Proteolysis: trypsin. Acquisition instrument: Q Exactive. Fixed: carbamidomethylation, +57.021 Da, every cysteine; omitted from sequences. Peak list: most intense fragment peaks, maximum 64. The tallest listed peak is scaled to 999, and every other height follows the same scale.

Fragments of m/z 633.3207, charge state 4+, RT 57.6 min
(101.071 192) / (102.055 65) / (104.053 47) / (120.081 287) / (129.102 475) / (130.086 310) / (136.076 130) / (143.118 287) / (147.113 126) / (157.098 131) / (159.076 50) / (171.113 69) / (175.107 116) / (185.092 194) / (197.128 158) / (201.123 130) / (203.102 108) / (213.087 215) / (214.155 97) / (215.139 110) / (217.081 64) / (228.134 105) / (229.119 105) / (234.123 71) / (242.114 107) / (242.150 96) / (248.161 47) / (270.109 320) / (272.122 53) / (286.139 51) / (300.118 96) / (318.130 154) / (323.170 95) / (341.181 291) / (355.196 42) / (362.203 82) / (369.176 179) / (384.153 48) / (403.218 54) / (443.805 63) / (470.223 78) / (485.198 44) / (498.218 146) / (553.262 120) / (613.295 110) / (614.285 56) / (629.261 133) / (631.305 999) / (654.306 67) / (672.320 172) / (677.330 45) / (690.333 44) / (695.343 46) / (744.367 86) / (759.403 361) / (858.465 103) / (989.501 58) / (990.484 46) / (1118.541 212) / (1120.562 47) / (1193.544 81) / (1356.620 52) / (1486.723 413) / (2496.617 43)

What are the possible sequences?
TTDITGTIQLPDGVEMVKPGDNTK
Chance of being right: 90%
Also possible: none in contention

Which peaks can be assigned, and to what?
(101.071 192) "Q immonium" / (102.055 65) "E immonium" / (104.053 47) "M immonium" / (120.081 287) "?" / (129.102 475) "y1-H2O" / (130.086 310) "y1-NH3" / (136.076 130) "?" / (143.118 287) "?" / (147.113 126) "y1" / (157.098 131) "int GV" / (159.076 50) "int TG" / (171.113 69) "?" / (175.107 116) "a2" / (185.092 194) "b2-H2O" / (197.128 158) "int IT-H2O" / (201.123 130) "int DI-CO" / (203.102 108) "b2" / (213.087 215) "int PD" / (214.155 97) "int IQ-CO" / (215.139 110) "int IT" / (217.081 64) "int TD" / (228.134 105) "?" / (229.119 105) "int DI" / (234.123 71) "?" / (242.114 107) "?" / (242.150 96) "int IQ" / (248.161 47) "y2" / (270.109 320) "int PDG" / (272.122 53) "int DGV" / (286.139 51) "int GVE" / (300.118 96) "b3-H2O" / (318.130 154) "b3" / (323.170 95) "?" / (341.181 291) "?" / (355.196 42) "?" / (362.203 82) "y3" / (369.176 179) "int PDGV" / (384.153 48) "int PGDN" / (403.218 54) "?" / (443.805 63) "?" / (470.223 78) "?" / (485.198 44) "int PGDNT" / (498.218 146) "int PDGVE" / (553.262 120) "?" / (613.295 110) "y6-H2O" / (614.285 56) "y6-NH3" / (629.261 133) "int PDGVEM" / (631.305 999) "y6" / (654.306 67) "?" / (672.320 172) "b7-H2O" / (677.330 45) "?" / (690.333 44) "b7" / (695.343 46) "y13^2+" / (744.367 86) "?" / (759.403 361) "y7" / (858.465 103) "y8" / (989.501 58) "y9" / (990.484 46) "?" / (1118.541 212) "y10" / (1120.562 47) "?" / (1193.544 81) "?" / (1356.620 52) "?" / (1486.723 413) "y14" / (2496.617 43) "?"